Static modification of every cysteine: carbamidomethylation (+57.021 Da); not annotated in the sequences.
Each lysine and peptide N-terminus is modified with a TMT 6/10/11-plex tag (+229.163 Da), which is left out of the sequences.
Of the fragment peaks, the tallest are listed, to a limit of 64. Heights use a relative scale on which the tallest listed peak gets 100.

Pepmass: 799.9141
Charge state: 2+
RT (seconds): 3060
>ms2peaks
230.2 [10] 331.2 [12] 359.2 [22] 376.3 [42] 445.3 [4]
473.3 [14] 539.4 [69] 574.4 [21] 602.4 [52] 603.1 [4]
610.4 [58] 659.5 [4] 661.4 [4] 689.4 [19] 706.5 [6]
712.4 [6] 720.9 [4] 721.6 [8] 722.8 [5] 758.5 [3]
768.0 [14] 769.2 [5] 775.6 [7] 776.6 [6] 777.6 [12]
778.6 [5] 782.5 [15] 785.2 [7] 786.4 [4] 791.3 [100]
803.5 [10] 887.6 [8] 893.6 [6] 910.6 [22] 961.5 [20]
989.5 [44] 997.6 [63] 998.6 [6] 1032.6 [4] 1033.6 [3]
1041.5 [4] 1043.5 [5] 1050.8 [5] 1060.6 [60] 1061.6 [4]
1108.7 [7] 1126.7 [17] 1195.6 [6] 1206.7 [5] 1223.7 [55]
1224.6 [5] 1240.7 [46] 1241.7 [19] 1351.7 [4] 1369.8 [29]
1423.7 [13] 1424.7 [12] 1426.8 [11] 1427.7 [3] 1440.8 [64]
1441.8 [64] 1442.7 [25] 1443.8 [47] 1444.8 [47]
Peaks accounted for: y1 +K at 376.3, y2 +Y at 539.4, y3 +A at 610.4, y5 +NW at 910.6, y6 +S at 997.6, y7 +E at 1126.7, y8 +N at 1240.7, b1 +E at 359.2, b2 +N at 473.3, b3 +E at 602.4, b4 +S at 689.4, b5 +N at 803.5, b6 +W at 989.5, b7 +A at 1060.6, b8 +Y at 1223.7, y5-NH3 at 893.6, y7-H2O at 1108.7, b7-NH3 at 1043.5, b8-NH3 at 1206.7, a1 at 331.2, a2 at 445.3, a3 at 574.4, a4 at 661.4, a6 at 961.5, a7 at 1032.6, a8 at 1195.6, p-H2O^2+ at 791.3, y6 M+1 at 998.6, b7 M+1 at 1061.6, b8 M+1 at 1224.6, y8 M+1 at 1241.7
Proposed peptide: ENESNWAYK, high
Calculated monoisotopic mass: 1597.8142 Da | Precursor mass error: -0.4 ppm | Matched intensity: 64% | Cleavages seen: 8 of 8 | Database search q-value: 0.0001 | Protein match: GTPase IMAP family member 5 (GIMAP5, Q96F15) | Position in protein: 262-270 | Organism: Homo sapiens | Order not fixed by the main ion series: none

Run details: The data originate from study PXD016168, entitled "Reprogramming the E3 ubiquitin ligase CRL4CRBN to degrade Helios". Taxonomy: Homo sapiens. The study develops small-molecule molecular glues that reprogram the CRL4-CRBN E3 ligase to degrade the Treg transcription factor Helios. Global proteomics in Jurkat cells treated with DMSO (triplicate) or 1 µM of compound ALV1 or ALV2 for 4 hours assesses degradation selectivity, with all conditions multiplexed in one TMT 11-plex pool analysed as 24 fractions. The digestion used trypsin. Which instrument and fragmentation? Orbitrap Fusion Lumos and CID. Expect fragment mass errors of up to 0.5 m/z.